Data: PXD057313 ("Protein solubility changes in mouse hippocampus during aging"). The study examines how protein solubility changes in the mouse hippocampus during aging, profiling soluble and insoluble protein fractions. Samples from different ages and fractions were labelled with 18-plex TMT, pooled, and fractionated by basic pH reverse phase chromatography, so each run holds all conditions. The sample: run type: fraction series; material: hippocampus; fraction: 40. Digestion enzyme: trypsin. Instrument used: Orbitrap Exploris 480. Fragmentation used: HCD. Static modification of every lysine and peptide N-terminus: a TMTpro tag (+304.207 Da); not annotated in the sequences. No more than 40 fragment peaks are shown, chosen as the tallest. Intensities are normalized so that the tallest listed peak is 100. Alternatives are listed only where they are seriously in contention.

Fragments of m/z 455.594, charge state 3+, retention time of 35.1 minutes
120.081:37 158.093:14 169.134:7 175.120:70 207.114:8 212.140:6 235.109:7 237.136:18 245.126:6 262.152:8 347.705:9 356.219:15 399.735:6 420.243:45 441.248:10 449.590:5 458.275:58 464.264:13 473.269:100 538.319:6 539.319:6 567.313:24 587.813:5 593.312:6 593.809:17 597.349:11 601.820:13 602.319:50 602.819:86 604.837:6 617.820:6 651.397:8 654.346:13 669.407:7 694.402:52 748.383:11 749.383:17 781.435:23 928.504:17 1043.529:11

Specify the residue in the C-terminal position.
Arginine, i.e. R.

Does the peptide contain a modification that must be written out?
Modifications to report: none.

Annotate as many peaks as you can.
175.120 → y1
262.152 → y2
458.275 → y4
356.219 → y6++
399.735 → y7++
473.269 → y8++
420.243 → b1
567.313 → b2
654.346 → b3
158.093 → y1-NH3
245.126 → y2-NH3
441.248 → y4-NH3
597.349 → y5-NH3
694.402 → y6-NH3
347.705 → y6-NH3++
781.435 → y7-NH3
928.504 → y8-NH3
464.264 → y8-H2O++
539.319 → a2
449.590 → prec-H2O+++
207.114 → internal FS-CO
235.109 → internal FS
120.081 → immonium F

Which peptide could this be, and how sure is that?
#1 DFSPRPVSR (99%)

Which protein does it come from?
Junctional cadherin 5-associated protein (Jcad, Q5DTX6), residues 952 to 960.

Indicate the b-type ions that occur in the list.
b1, b2 and b3.